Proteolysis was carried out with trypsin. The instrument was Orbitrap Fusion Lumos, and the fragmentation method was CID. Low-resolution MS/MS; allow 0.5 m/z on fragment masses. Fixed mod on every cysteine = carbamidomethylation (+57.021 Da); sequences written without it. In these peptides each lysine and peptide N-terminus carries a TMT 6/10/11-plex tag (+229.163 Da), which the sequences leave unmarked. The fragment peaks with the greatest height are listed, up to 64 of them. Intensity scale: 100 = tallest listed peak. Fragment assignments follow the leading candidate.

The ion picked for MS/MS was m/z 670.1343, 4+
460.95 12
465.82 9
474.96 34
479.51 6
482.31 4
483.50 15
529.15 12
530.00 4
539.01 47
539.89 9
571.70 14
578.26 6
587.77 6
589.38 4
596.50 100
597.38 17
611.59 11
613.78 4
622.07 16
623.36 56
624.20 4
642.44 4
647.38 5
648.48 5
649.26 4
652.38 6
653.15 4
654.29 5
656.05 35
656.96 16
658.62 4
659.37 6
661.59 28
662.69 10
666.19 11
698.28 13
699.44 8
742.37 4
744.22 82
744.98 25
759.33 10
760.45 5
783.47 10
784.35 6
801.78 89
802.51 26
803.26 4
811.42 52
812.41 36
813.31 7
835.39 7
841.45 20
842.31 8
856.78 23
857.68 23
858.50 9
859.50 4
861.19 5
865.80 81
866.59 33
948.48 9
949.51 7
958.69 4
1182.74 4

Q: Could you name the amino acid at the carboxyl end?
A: The residue is arginine (R).

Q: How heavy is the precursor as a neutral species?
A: 2676.508 Da [(m/z − 1.00728) × 4].

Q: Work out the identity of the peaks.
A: 474.96 -> b6++ | 539.01 -> b7++ | 589.38 -> y3 | 596.50 -> b8++ | 622.07 -> y10++ | 623.36 -> y15+++ or b3-H2O | 698.28 -> b4 | 744.22 -> y12++ | 759.33 -> y5 | 760.45 -> y5 13C | 783.47 -> a5 or y19+++ | 801.78 -> y13++ | 802.51 -> b12-H2O++ | 811.42 -> b5 or b12++ | 841.45 -> y6-NH3 | 842.31 -> y6-NH3 13C | 861.19 -> b13++ | 865.80 -> y14++ | 948.48 -> b6

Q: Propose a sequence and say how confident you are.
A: TFYGLHQDFPSVVVVGLGKR, 99%

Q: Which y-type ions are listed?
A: y3, y5, y10, y12, y13 and y14.

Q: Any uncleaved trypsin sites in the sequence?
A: Missed after K19; count 1.

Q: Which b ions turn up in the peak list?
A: b4, b6, b7, b8 and b13.